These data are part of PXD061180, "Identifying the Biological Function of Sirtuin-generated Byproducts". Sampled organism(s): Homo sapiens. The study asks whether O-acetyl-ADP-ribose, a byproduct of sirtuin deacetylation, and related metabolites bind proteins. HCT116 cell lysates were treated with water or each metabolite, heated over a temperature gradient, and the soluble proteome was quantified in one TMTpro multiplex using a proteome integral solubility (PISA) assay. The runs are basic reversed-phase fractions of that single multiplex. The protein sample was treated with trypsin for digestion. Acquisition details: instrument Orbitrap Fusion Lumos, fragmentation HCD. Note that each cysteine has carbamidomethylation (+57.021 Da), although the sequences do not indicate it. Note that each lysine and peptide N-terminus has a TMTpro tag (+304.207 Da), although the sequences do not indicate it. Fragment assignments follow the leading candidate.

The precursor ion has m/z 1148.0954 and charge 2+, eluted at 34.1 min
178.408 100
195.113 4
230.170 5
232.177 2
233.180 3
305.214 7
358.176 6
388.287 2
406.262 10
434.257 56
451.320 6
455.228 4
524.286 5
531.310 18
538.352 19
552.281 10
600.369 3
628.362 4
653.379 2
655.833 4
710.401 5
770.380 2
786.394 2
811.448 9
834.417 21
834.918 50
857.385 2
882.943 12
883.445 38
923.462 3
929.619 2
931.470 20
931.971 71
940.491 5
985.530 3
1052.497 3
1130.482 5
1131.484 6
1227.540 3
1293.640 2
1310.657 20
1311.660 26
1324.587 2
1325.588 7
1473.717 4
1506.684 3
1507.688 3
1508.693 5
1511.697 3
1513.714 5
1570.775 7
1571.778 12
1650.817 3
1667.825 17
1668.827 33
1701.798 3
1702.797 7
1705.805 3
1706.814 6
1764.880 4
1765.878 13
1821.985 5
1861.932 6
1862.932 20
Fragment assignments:
- y1, 451.320
- y2, 538.352
- y3, 653.379
- y4, 710.401
- y5, 811.448
- y6, 940.491
- y9, 1310.657
- y9++, 655.833
- y10, 1473.717
- y11, 1570.775
- y12, 1667.825
- y12++, 834.417
- y13, 1764.880
- y13++, 882.943
- y14, 1861.932
- y14++, 931.470
- b1, 434.257
- b2, 531.310
- b3, 628.362
- b6, 985.530
- y6-NH3, 923.462
- y9-NH3, 1293.640
- a1, 406.262
- a3, 600.369
- int PPY, 358.176
- int PPPY, 455.228
- int PPPPY, 552.281
- cleaved tag, 305.214
- y9 isotope, 1311.660
- y11 isotope, 1571.778
- y12 isotope, 1668.827
Top candidate: EPPPPYPCIETGDSK
Reliability: near certain, 99%
Alternative assignments: none found
Molecular formula: C90[13C]14H161N19[15N]4O32S; Calculated monoisotopic mass: 2294.1750 Da; Intensity explained: 47%; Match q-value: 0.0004; Protein match: Protein N-terminal glutamine amidohydrolase (NTAQ1, Q96HA8); Species: Homo sapiens